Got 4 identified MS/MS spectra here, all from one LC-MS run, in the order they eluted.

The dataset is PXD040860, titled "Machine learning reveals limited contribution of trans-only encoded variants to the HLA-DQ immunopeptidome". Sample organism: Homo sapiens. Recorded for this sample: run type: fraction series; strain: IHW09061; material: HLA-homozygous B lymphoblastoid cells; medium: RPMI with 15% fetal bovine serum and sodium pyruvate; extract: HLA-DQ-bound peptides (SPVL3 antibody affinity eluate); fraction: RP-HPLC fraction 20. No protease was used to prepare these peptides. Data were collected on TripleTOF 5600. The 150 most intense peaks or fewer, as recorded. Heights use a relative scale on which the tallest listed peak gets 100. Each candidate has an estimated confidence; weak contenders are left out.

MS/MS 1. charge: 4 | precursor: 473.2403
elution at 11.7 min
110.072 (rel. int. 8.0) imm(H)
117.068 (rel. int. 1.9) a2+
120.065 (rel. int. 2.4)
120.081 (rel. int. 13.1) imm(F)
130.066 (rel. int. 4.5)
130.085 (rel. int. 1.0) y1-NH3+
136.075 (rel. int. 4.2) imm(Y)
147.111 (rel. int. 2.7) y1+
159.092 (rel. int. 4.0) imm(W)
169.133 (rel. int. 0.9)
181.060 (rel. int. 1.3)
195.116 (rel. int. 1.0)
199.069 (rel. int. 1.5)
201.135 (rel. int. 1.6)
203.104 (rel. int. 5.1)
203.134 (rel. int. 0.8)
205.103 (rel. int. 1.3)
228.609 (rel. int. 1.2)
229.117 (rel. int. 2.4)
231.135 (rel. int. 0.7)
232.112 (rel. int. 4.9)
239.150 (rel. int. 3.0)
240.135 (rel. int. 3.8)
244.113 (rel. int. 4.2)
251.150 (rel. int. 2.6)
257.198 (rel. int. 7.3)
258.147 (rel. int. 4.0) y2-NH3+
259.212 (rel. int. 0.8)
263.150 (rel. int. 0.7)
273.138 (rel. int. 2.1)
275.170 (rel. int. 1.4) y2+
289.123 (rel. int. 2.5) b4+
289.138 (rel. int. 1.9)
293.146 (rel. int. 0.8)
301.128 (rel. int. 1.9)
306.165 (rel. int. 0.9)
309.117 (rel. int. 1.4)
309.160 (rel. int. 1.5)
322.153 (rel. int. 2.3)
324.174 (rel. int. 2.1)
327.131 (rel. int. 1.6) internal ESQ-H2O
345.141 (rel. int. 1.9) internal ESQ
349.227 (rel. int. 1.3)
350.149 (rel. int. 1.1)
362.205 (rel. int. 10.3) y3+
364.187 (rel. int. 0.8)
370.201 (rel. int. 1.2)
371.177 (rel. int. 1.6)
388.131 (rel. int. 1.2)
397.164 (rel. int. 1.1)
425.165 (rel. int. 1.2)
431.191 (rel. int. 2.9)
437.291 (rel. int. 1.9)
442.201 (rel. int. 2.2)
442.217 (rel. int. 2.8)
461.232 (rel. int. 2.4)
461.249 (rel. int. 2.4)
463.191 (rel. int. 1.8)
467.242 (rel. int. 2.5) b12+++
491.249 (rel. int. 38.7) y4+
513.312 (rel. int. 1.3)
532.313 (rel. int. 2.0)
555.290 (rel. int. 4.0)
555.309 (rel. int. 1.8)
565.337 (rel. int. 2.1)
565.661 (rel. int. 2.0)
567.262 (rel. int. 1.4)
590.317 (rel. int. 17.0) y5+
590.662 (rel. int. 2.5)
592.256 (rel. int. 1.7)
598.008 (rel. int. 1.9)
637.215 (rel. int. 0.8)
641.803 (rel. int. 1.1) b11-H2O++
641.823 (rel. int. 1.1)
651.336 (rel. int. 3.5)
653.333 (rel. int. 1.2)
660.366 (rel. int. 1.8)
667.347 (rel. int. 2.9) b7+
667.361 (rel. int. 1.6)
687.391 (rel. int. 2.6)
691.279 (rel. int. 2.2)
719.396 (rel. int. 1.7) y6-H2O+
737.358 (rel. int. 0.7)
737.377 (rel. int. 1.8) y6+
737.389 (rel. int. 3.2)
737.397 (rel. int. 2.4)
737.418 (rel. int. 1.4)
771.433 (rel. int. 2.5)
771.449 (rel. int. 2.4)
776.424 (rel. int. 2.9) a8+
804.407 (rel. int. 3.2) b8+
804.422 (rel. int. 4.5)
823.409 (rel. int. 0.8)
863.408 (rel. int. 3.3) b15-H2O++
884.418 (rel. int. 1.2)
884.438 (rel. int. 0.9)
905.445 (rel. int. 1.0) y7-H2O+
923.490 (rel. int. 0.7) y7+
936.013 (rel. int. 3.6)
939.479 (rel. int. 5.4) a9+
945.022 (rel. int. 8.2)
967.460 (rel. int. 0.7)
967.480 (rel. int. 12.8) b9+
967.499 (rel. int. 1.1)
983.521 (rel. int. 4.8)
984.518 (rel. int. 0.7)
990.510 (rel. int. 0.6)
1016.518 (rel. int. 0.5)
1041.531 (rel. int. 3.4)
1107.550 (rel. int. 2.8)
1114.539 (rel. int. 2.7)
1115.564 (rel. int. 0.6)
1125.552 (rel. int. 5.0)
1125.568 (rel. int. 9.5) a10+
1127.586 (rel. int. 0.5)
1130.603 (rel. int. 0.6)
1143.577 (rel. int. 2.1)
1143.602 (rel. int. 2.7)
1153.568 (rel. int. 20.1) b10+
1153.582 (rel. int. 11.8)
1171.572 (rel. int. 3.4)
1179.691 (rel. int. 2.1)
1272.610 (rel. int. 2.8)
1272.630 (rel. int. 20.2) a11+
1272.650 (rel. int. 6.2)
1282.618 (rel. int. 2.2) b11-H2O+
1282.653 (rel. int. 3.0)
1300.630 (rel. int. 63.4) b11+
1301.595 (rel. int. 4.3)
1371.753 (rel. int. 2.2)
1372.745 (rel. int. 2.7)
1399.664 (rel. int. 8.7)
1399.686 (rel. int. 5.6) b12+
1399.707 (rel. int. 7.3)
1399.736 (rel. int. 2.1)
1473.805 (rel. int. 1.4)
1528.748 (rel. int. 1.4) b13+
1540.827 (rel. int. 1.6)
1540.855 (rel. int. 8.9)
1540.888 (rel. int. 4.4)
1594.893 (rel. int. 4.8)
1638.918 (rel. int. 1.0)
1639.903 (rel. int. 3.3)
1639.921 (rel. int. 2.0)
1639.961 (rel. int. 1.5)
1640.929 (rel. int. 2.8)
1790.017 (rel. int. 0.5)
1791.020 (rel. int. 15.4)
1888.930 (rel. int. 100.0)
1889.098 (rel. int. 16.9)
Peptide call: GSGSKHLHYWFVESQK (confidence 0.99)
Monoisotopic mass: 1888.9220 Da; Protein's organism: Homo sapiens; Precursor neutral mass: 1888.932 Da

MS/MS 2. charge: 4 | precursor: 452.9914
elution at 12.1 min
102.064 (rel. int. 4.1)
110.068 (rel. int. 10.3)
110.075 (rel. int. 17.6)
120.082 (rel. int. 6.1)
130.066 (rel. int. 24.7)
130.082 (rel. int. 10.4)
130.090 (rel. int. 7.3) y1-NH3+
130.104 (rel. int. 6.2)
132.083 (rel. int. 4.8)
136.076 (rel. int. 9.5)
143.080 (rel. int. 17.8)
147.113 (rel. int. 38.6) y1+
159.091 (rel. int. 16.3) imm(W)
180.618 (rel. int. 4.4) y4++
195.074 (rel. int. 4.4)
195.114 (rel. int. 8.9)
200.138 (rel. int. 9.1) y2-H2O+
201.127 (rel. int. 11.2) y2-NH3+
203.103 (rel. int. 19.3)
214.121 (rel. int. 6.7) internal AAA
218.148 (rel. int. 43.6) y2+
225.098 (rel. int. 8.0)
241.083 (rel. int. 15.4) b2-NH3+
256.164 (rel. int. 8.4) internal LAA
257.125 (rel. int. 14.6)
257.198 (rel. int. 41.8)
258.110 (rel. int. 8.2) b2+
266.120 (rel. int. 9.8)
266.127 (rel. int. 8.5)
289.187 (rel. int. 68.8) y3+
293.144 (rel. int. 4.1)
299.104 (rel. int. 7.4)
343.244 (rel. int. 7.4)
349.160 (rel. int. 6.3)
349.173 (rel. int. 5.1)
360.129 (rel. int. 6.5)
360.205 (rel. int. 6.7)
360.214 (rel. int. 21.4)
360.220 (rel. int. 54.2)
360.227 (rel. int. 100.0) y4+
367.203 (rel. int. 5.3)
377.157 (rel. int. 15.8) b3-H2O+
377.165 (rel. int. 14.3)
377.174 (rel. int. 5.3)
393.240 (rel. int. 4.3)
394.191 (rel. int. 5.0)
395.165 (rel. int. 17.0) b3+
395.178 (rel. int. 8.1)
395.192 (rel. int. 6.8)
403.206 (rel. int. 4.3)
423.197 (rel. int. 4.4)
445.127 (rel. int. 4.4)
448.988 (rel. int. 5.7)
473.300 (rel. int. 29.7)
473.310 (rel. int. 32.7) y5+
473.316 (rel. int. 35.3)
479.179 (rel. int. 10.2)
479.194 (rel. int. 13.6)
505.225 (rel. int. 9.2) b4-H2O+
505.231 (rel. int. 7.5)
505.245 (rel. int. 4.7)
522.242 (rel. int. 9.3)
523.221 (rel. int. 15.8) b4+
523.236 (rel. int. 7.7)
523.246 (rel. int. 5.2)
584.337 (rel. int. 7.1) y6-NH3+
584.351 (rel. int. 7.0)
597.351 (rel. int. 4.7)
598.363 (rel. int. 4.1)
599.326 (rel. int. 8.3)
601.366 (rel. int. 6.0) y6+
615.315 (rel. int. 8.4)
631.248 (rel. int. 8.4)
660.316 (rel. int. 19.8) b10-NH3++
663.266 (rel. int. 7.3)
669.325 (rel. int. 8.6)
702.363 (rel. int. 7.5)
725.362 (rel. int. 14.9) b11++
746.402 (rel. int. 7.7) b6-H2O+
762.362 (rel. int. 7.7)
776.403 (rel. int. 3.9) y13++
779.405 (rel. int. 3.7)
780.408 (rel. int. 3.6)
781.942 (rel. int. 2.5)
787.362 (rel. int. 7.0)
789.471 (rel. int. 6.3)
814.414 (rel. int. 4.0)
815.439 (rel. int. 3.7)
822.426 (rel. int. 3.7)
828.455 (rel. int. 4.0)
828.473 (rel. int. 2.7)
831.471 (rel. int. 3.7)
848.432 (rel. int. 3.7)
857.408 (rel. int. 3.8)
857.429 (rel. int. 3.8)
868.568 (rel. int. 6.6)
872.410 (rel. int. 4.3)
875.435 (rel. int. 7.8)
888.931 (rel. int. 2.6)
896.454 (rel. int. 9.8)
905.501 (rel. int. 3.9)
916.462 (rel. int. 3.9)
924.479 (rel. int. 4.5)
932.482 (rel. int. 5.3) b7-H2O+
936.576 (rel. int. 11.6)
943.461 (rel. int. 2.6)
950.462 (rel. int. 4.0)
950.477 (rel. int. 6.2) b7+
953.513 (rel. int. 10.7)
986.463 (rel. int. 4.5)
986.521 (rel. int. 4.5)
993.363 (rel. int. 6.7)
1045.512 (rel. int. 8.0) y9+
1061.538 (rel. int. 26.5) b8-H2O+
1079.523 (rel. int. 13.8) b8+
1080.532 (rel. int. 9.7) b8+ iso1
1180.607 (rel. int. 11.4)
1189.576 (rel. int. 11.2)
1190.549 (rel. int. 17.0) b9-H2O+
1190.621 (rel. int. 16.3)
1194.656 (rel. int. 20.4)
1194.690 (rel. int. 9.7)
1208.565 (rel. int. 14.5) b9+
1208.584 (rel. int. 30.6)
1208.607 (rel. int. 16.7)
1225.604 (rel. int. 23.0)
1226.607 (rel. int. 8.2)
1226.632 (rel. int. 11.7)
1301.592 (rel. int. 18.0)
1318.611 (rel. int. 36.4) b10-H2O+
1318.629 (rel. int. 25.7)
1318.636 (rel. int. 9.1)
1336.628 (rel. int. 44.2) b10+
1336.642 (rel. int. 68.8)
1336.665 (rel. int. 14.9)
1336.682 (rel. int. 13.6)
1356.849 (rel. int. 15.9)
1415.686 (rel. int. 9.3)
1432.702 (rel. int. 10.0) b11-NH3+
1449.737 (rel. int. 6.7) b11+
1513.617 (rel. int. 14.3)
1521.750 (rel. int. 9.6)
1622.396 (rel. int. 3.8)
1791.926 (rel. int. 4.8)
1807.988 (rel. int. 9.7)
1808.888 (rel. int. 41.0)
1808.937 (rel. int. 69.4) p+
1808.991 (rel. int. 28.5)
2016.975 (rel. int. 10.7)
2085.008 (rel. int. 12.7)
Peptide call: EQHQKLWEEQLAAAK (confidence 0.99)
Monoisotopic mass: 1807.9217 Da; Protein's organism: Homo sapiens; Precursor neutral mass: 1807.936 Da

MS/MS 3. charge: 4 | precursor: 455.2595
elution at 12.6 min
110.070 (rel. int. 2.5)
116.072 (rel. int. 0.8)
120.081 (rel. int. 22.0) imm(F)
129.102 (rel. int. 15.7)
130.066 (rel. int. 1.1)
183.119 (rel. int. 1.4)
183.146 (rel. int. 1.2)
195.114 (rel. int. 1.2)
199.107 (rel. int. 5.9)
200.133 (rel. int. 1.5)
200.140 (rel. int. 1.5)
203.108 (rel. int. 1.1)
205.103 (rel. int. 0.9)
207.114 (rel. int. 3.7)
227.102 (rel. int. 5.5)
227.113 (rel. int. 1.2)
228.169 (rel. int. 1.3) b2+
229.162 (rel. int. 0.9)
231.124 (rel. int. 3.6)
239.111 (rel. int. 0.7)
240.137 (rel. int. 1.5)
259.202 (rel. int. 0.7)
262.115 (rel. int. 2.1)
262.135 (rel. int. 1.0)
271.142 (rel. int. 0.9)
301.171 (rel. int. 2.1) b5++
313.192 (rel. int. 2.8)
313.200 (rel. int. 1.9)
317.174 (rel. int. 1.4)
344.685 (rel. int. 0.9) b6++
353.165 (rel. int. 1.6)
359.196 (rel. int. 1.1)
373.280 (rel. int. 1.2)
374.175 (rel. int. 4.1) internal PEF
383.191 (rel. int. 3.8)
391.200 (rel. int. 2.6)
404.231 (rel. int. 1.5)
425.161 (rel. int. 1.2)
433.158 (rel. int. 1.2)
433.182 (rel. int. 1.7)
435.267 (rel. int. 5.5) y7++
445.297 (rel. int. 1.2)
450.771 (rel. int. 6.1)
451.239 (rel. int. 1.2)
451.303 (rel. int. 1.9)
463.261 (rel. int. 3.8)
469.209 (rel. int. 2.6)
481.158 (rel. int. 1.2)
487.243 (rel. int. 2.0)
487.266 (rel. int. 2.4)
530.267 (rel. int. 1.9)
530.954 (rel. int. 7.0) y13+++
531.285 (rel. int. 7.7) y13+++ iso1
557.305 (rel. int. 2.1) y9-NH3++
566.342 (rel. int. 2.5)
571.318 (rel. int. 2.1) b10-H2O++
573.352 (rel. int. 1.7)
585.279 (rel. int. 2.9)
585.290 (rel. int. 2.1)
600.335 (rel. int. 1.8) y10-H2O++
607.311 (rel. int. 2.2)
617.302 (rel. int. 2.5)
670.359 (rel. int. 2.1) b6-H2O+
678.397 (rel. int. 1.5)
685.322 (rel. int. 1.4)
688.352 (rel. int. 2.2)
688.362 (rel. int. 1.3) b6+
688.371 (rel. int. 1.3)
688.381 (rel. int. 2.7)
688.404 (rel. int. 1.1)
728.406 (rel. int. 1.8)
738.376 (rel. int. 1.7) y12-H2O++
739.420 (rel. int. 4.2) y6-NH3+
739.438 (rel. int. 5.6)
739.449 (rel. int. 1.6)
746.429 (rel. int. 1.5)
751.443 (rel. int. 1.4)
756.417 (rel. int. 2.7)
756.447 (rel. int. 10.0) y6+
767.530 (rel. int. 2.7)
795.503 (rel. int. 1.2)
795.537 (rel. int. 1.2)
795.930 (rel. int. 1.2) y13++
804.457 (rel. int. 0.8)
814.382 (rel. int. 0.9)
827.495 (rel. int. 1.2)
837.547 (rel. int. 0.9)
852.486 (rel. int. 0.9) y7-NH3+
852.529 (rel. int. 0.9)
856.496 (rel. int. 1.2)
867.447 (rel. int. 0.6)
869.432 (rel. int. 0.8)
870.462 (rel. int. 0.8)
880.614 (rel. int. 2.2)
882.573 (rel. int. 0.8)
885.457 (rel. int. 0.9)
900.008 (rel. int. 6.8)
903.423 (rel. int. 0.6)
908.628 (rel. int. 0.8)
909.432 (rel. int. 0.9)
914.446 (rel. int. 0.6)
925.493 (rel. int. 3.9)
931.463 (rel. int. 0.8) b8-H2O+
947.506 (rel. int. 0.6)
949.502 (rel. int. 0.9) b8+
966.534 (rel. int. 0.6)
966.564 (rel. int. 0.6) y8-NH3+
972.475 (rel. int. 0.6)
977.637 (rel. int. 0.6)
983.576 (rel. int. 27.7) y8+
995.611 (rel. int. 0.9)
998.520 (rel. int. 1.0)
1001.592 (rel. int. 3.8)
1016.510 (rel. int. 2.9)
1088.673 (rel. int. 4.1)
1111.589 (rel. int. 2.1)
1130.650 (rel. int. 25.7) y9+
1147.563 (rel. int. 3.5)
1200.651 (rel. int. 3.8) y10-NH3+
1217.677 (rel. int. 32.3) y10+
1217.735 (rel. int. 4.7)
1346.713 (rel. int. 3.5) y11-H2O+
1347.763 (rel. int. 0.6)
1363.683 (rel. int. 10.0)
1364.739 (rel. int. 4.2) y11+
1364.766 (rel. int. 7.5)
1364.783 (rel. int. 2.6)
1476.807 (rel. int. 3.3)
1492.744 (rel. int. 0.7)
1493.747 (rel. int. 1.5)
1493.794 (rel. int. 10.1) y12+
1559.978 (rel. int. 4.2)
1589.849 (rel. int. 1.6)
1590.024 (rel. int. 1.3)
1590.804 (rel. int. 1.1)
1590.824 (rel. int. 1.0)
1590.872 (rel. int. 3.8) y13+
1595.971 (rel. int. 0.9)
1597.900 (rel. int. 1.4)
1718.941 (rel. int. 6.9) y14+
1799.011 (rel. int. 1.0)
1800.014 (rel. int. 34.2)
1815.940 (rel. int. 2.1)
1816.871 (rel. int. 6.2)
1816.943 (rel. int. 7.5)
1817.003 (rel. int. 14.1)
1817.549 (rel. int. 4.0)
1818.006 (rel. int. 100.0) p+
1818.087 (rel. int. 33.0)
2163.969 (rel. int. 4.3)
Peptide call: VKPEFSFNIPRAKRE (confidence 0.99)
Monoisotopic mass: 1816.9948 Da; Protein's organism: Homo sapiens; Precursor neutral mass: 1817.009 Da

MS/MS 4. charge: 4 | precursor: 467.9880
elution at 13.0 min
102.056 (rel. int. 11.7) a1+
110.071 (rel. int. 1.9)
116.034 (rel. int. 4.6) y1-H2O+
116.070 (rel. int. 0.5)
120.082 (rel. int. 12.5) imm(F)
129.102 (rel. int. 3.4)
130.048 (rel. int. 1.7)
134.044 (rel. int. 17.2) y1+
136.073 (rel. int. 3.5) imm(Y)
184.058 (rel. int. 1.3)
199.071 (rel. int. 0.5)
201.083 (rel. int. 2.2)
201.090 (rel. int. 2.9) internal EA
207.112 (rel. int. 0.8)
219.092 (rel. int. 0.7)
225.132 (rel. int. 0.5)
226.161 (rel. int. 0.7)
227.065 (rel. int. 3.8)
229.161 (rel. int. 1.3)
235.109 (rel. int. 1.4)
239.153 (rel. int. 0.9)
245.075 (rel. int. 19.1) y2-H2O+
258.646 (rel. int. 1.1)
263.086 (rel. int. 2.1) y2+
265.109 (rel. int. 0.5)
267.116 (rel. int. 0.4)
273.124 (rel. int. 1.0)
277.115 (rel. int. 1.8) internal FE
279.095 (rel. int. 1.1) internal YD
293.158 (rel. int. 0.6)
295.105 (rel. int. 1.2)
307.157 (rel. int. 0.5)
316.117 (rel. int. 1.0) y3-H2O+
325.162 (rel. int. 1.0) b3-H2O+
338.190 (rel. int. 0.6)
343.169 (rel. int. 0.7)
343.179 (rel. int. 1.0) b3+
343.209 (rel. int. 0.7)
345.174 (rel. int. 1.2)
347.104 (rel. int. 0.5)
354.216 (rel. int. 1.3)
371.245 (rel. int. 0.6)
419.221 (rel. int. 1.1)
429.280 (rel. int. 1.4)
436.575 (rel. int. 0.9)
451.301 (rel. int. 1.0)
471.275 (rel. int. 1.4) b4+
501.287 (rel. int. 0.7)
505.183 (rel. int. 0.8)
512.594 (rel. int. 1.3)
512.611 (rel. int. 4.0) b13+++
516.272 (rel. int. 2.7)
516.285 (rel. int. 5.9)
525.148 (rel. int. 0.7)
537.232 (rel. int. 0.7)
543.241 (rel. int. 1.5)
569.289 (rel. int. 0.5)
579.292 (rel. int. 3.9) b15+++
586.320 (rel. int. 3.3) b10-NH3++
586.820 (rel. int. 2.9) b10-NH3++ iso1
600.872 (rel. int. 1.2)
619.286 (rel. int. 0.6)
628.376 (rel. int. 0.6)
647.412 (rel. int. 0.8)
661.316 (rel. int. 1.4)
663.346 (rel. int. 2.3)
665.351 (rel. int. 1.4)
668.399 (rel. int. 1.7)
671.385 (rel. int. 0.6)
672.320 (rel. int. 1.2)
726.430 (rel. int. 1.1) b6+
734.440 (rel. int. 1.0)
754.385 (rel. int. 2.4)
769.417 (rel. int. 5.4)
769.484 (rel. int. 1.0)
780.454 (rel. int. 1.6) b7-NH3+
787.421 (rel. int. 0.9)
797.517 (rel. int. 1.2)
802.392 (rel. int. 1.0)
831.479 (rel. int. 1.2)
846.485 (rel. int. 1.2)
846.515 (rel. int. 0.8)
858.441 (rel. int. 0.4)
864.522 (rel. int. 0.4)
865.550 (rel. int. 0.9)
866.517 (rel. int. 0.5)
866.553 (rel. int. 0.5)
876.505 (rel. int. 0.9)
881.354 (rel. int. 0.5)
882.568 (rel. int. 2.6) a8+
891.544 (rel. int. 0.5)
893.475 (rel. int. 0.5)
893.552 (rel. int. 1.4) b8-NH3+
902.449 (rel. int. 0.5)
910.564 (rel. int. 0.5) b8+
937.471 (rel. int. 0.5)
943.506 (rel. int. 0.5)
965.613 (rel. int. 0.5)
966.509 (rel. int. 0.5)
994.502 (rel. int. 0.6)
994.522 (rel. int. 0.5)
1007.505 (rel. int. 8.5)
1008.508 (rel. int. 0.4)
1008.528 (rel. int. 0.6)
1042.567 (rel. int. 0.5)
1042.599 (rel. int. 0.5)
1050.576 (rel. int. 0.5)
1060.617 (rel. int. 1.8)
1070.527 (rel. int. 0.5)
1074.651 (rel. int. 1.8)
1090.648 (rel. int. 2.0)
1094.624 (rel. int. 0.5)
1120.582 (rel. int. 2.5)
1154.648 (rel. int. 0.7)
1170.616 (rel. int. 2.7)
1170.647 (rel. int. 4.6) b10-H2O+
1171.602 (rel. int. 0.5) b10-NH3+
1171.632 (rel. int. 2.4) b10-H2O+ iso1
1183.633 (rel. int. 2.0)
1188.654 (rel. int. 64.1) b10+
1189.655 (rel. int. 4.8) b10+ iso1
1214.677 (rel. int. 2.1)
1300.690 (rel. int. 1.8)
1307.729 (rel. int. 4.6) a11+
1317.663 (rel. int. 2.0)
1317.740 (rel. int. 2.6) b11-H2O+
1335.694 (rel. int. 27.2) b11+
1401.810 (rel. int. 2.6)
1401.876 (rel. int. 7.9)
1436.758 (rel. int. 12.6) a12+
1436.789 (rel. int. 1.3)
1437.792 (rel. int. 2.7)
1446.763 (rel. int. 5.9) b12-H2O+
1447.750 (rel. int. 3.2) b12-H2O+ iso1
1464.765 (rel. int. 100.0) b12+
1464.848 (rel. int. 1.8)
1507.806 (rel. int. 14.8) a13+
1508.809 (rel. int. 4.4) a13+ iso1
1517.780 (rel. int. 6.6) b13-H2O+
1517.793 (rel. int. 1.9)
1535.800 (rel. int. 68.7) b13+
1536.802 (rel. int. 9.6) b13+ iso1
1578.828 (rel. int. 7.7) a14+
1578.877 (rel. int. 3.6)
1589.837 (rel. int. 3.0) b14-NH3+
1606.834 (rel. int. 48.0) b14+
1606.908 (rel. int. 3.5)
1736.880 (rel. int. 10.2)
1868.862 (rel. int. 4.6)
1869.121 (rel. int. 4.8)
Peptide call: EGRKVRAIYDFEAAED (confidence 0.99)
Monoisotopic mass: 1867.9064 Da; Protein's organism: Homo sapiens; Precursor neutral mass: 1867.923 Da